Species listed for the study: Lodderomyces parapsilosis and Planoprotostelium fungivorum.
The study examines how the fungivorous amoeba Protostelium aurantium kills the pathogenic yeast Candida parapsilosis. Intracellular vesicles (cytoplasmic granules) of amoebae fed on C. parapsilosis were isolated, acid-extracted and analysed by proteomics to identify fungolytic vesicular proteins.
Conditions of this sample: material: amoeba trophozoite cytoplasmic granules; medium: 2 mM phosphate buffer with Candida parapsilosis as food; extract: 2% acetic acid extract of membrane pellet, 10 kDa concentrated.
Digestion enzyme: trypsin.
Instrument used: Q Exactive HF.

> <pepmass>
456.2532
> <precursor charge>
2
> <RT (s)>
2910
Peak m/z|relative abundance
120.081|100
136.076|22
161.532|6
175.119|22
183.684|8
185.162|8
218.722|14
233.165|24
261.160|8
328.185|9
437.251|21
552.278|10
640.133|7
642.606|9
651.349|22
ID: FLVDYVR (0.98)
Modified residues: none; Formula: C44H66N10O11; Mass error: +0.7 ppm; Share of listed intensity explained: 82%; Backbone bonds with an ion: 4 of 6; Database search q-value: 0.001; Source protein: Glycoside hydrolase family 16 (PROFUN_03197, A0A2P6NWZ4); Location: 679-685; Protein's organism: Planoprotostelium fungivorum; Precursor neutral mass: 910.492 Da; Residues the ladder does not order: F1-L2, Y5-V6
Peak assignments: imm(F) (120.081); imm(Y) (136.076); y1 (175.119); a2 (233.165); b2 (261.160); internal-LVD (328.185); y3 (437.251); y4 (552.278); y5 (651.349)